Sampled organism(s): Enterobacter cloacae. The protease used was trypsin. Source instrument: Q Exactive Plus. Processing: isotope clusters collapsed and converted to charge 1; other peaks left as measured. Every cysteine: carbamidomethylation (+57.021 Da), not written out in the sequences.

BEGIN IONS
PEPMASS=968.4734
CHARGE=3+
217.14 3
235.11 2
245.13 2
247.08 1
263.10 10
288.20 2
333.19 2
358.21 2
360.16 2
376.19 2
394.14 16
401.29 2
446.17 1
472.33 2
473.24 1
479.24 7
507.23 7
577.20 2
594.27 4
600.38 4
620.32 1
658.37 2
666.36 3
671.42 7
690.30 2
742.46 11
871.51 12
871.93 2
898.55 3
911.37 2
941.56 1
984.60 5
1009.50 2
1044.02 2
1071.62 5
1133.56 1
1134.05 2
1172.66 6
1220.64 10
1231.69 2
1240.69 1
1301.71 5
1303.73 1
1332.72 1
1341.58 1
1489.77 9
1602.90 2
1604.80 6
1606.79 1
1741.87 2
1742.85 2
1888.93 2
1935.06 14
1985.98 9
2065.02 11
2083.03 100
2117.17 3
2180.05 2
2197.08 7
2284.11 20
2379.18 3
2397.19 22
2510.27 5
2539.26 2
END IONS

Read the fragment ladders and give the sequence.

The precursor appears at m/z 968.4734 with charge 3+; its neutral mass is 2902.398 Da.

In the y series, reading runs from the C-terminus and begins at water plus a proton (19.018):
y2 288.20: +269.18 = maybe L/I + R; order not shown
y3 401.29: +113.09 = L/I
y4 472.33: +71.04 = A
y5 600.38: +128.05 = Q
y6 671.42: +71.04 = A
y7 742.46: +71.04 = A
y8 871.51: +129.05 = E
y10 1071.62: +200.11 = maybe L/I + S, or T + V; order not shown
y11 1172.66: +101.04 = T
y12 1301.71: +129.05 = E
y14 1489.77: +188.06 = maybe G + M, or S + T; order not shown
y15 1604.80: +115.03 = D
y16 1741.87: +137.07 = H
y17 1888.93: +147.06 = F
y18 1985.98: +97.05 = P
y19 2083.03: +97.05 = P
y20 2197.08: +114.05 = N
y21 2284.11: +87.03 = S
y22 2397.19: +113.08 = L/I
y23 2510.27: +113.08 = L/I
Mass difference, last y ion to MH+: 393.14 = an unread stretch

b series, reading in from the N-terminus, initial value a proton (1.007):
b2 263.10: +262.09 = maybe D + F, or M + M; order not shown
b3 394.14: +131.04 = M
b4 507.23: +113.09 = L/I
b5 620.32: +113.09 = L/I

Putting the steps together: {262.09}MLLSNPPFHD{188.06}ET{200.11}EAAQAL{269.18}. This is not a full sequence. Any L could be I.

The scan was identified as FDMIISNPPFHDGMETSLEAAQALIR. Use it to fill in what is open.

262.09 Da is FD, whose residues add up to 262.095.
188.06 Da is GM, whose residues add up to 188.062.
200.11 Da is SL, whose residues add up to 200.116.
269.18 Da is IR, whose residues add up to 269.185.
Peptide mass: 2902.399 Da (calculated).

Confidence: 99%
Peak assignments: 217.14 -> internal-MI-CO, 235.11 -> a2, 245.13 -> internal-MI, 247.08 -> internal-DM, 263.10 -> b2, 288.20 -> y2, 358.21 -> internal-MII, 360.16 -> internal-DMI, 394.14 -> b3, 401.29 -> y3, 472.33 -> y4, 473.24 -> internal-DMII, 479.24 -> a4, 507.23 -> b4, 594.27 -> internal-PPFHD, 600.38 -> y5, 620.32 -> b5, 671.42 -> y6, 742.46 -> y7, 871.51 -> y8, 1071.62 -> y10, 1133.56 -> y21-H2O++, 1134.05 -> y21-NH3++, 1172.66 -> y11, 1301.71 -> y12, 1489.77 -> y14, 1604.80 -> y15, 1741.87 -> y16, 1888.93 -> y17, 1985.98 -> y18, 2065.02 -> y19-H2O, 2083.03 -> y19, 2180.05 -> y20-NH3, 2197.08 -> y20, 2284.11 -> y21, 2379.18 -> y22-H2O, 2397.19 -> y22, 2510.27 -> y23